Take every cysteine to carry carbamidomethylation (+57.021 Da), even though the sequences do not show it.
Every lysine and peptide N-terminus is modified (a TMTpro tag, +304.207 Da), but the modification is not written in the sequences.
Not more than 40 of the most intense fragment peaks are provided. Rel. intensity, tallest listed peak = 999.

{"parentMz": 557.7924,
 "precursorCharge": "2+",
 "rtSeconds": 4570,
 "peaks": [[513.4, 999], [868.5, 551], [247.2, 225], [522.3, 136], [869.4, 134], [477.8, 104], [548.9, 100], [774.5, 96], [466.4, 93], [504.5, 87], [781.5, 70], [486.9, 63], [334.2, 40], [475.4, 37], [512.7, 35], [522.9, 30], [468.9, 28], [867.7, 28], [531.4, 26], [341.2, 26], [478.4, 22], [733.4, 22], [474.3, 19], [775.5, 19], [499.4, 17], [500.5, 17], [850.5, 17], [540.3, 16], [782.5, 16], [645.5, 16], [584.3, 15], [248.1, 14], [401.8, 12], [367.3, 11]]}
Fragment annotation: nothing assigned
Proposed peptide: unknown
Neutral mass: 1113.570 Da

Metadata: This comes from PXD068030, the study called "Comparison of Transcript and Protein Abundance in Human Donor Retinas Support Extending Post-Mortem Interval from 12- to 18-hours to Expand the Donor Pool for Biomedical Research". The origin of the sample is Homo sapiens. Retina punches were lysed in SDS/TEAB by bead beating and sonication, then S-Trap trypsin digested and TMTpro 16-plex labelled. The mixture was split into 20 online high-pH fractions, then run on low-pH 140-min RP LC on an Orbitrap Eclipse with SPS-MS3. Conditions of this sample: material: retina (macular punch inferior to fovea); mixed in multiplex: post-mortem interval 12 h and 18 h, 7 donors; fraction: high pH fraction 22% acetonitrile. For digestion, trypsin was used. Setup: Orbitrap Eclipse, CID. MS2 resolution: low (0.5 m/z tolerance).